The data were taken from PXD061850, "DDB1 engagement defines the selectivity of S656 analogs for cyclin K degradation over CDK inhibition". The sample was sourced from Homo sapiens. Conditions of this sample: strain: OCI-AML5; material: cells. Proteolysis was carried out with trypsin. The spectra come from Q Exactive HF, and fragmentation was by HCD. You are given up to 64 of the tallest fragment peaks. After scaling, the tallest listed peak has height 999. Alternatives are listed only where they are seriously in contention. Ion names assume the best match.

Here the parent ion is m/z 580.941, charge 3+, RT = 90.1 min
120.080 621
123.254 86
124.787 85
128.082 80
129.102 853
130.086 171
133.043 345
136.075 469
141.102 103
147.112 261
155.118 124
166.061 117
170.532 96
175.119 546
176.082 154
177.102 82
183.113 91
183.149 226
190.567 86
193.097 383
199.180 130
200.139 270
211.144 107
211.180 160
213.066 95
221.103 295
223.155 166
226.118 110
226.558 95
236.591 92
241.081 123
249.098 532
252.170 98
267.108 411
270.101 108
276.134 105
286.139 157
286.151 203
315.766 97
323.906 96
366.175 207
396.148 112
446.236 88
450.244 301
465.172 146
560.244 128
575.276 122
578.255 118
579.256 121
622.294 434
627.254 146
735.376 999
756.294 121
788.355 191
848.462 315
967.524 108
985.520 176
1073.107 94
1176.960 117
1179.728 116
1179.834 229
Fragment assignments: {"y1": 175.119, "y3": 450.244, "y5": 622.294, "y6": 735.376, "y7": 848.462, "y8": 985.520, "b2": 267.108, "b3": 396.148, "b6": 756.294, "y2-NH3": 286.151, "b2-H2O": 249.098, "b4-H2O": 465.172, "b5-H2O": 578.255, "internal FQ": 276.134, "internal LGD": 286.139, "imm F": 120.080, "imm C(cam)": 133.043}
Rank 1: EHESLC(cam)HILGDFQR
Estimated probability: 0.99
Molecular formula: C74H113N23O24S
Calculated monoisotopic mass: 1739.8050 Da
Backbone bonds with an ion: 8 of 13
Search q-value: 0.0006
Source protein: DNA replication ATP-dependent helicase/nuclease DNA2 (DNA2, P51530)
Order taken from the database: E1-H2, S4-C6, G10-D11, F12-Q13